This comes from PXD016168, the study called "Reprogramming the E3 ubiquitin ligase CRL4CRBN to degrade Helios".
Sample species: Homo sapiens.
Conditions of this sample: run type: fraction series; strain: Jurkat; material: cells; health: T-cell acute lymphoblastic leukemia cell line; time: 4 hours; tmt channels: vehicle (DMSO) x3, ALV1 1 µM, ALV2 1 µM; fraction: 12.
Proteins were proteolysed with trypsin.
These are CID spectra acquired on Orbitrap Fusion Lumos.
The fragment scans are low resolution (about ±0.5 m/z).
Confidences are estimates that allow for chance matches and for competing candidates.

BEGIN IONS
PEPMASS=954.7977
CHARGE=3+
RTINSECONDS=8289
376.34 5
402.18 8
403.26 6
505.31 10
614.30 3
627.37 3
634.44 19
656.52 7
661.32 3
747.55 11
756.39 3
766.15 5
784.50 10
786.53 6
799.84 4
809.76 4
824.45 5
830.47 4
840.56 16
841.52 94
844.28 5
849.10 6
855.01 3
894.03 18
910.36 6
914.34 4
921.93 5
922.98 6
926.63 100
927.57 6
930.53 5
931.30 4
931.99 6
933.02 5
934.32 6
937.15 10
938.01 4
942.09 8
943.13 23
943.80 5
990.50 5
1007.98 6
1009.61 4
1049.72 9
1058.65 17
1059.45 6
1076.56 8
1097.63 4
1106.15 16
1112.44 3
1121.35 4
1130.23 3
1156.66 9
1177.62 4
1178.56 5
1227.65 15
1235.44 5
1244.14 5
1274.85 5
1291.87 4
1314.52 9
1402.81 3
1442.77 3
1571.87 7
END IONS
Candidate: (tmt)-MGWGYQGFASQENTNNTIEEK(tmt)
Probability correct: 99%
Chemical formula: C119[13C]8H190N30[15N]2O41S; Precursor mass error: +0.6 ppm; Taxon: Homo sapiens; Observed mass: 2861.371 Da; Stretches of unproven order: M1-W3, Q6-G7
Matched peaks: y1 at 376.34 | y2 at 505.31 | y3 at 634.44 | y4 at 747.55 | y7 at 1076.56 | y8 at 1177.62 | y9 at 1291.87 | y18(2+) at 1130.23 | b4 at 661.32 | b5 at 824.45 | b7 at 1009.61 | b8 at 1156.66 | b9 at 1227.65 | b10 at 1314.52 | b11 at 1442.77 | b12 at 1571.87 | b12(2+) at 786.53 | b14(2+) at 894.03 | b16(2+) at 1007.98 | b20(2+) at 1244.14 | y5-18 at 830.47 | y10-18 at 1402.81 | b17-18(2+) at 1049.72 | b18-18(2+) at 1106.15 | b17(2+) or y7-18 at 1058.65